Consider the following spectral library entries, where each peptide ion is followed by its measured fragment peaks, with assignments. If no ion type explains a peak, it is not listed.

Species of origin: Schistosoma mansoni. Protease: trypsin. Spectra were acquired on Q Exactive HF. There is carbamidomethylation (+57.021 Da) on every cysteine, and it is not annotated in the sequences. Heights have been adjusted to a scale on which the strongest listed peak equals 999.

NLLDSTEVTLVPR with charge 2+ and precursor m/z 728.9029
102.055 [30] (imm E); 175.119 [110] (y1)
183.112 [115] (internal VT-H2O); 200.139 [619] (a2)
201.123 [111] (internal VT); 215.138 [33] (internal TL)
228.134 [243] (b2); 229.118 [202] (internal LD)
255.145 [19] (y2-NH3); 272.171 [230] (y2)
323.207 [19] (b3-H2O); 324.190 [46] (b3-NH3)
341.217 [154] (b3); 371.239 [90] (y3)
484.323 [40] (y4); 585.369 [183] (y5)
684.436 [195] (y6); 813.479 [171] (y7)
914.530 [224] (y8); 1001.561 [506] (y9)
1098.579 [32] (y10-H2O); 1116.583 [999] (y10)
1229.672 [829] (y11)
Probability correct: 0.99

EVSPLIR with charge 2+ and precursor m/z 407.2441
60.045 [167] (imm S); 70.066 [331] (imm P)
72.081 [164] (imm V); 84.045 [29] (imm E-H2O)
86.097 [222] (imm L/I); 102.055 [59] (a1)
158.092 [11] (y1-NH3); 175.119 [203] (y1)
183.149 [44] (internal PL-CO); 185.091 [33] (internal SP)
187.107 [17] (internal VS); 201.123 [299] (a2)
211.107 [91] (b2-H2O); 211.144 [44] (internal PL)
229.118 [33] (b2); 271.176 [13] (y2-NH3)
288.202 [161] (y2); 298.139 [58] (b3-H2O)
298.175 [33] (internal SPL); 395.193 [11] (b4-H2O)
401.286 [312] (y3); 481.312 [42] (y4-NH3)
498.339 [999] (y4); 567.361 [14] (y5-H2O)
568.344 [25] (y5-NH3); 585.370 [580] (y5)
684.437 [12] (y6)
Probability correct: 0.99

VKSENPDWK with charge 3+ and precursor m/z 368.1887
84.044 [204] (imm E-H2O); 84.081 [801] (imm K-NH3)
87.055 [30] (imm N); 102.055 [103] (imm E)
129.102 [999] (y1-H2O); 130.086 [90] (y1-NH3)
147.112 [226] (y1); 159.092 [170] (imm W)
228.170 [47] (b2); 273.140 [44] (y4²⁺)
316.165 [64] (y2-NH3); 331.125 [21] (internal SEN)
333.191 [469] (y2); 399.166 [56] (internal PDW)
416.250 [98] (a4); 426.233 [35] (b4-H2O)
430.208 [39] (y3-H2O); 444.246 [80] (b4)
448.219 [195] (y3); 527.263 [49] (y4-H2O)
545.270 [455] (y4); 641.302 [30] (y5-H2O)
Probability correct: 0.99

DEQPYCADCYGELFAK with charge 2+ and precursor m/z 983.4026
136.075 [215] (imm Y); 147.112 [134] (y1)
200.139 [41] (y2-H2O); 217.081 [473] (a2)
218.150 [168] (y2); 233.128 [453] (internal PY-CO)
245.076 [546] (b2); 261.123 [227] (internal PY)
324.100 [36] (internal YC); 347.102 [193] (internal CAD)
365.218 [366] (y3); 373.136 [253] (b3)
421.154 [253] (internal PYC); 478.303 [302] (y4)
507.132 [53] (internal CADC); 510.164 [95] (internal YCAD)
607.219 [296] (internal PYCAD); 607.341 [97] (y5)
664.364 [369] (y6); 827.427 [88] (y7)
987.453 [594] (y8); 1102.483 [562] (y9)
1173.521 [962] (y10); 1333.555 [631] (y11)
1496.619 [351] (y12); 1593.665 [999] (y13)
Probability correct: 0.99

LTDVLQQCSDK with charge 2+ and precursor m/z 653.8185
129.102 [580] (y1-H2O); 147.113 [339] (y1)
187.144 [897] (a2); 312.154 [603] (b3-H2O)
330.165 [781] (b3); 509.197 [711] (y4)
765.315 [836] (y6); 878.402 [999] (y7)
977.469 [619] (y8); 1092.487 [645] (y9)
Probability correct: 0.99